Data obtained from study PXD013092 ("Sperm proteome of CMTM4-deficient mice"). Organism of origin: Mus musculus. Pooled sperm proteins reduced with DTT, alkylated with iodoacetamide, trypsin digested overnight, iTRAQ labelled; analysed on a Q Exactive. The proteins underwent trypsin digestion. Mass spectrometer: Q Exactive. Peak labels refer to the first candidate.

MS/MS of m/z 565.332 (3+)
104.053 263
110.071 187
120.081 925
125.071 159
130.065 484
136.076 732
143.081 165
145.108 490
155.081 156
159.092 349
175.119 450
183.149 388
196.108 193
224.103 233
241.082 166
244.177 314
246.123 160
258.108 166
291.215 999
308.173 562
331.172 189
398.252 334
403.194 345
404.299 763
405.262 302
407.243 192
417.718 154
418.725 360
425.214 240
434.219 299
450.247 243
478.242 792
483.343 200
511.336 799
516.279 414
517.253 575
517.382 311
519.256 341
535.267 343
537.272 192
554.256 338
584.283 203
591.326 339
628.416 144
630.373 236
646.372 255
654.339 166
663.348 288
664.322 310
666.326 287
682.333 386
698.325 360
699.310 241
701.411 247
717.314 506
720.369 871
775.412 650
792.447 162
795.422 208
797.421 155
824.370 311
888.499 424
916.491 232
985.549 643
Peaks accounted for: 175.119 y_1, 646.372 y_5, 775.412 y_6, 888.499 y_7, 985.549 y_8, 244.177 b_1, 398.252 b_3, 511.336 b_4, 483.343 a_4, 104.053 immonium M, 145.108 intact tag
Rank 1: [iTRAQ4plex]-VPGLPTPIENMILR, probability 99%
Modifications: an iTRAQ 4-plex tag on the N-terminus; Elemental formula: C74[13C]3H132N19[15N]O20S; Backbone bonds with an ion: 8 of 13; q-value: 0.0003; Protein: Pre-mRNA-processing-splicing factor 8 (Prpf8, Q99PV0); Residues: 728-741